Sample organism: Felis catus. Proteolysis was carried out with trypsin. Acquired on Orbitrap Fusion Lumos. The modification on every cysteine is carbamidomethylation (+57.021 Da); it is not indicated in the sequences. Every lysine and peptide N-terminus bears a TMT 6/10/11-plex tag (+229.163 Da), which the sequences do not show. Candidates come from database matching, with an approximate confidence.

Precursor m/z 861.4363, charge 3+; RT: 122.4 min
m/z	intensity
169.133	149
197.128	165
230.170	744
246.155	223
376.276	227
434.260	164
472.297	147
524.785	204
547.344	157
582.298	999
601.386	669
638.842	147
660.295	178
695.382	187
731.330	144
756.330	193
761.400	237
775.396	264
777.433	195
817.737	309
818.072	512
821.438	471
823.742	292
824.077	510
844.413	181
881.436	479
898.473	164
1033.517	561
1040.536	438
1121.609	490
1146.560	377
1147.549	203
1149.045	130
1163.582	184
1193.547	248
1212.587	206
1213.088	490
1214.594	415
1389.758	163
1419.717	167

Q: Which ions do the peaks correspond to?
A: whole tag 230.170, b2 434.260, b7++ 524.785, b3 547.344, b8++ 582.298, b9++ 638.842, b10++ 695.382, b11++ 775.396, b5 777.433, y5 821.438, b13++ 881.436, y7 1033.517, b8-NH3 1146.560, b8 1163.582, y8 1193.547, b10 1389.758, y10 1419.717

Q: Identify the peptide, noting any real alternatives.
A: GFLTERDDILCPDCGKDI
ID confidence: 0.99
Also possible: none

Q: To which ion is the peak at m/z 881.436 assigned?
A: The signal at m/z 881.436 corresponds to b13++, namely the first 13 residues (GFLTERDDILCPD), charge 2+.

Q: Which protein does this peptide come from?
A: LIM zinc-binding domain-containing protein (FHL2, A0ABI7W450), residues 263 to 280.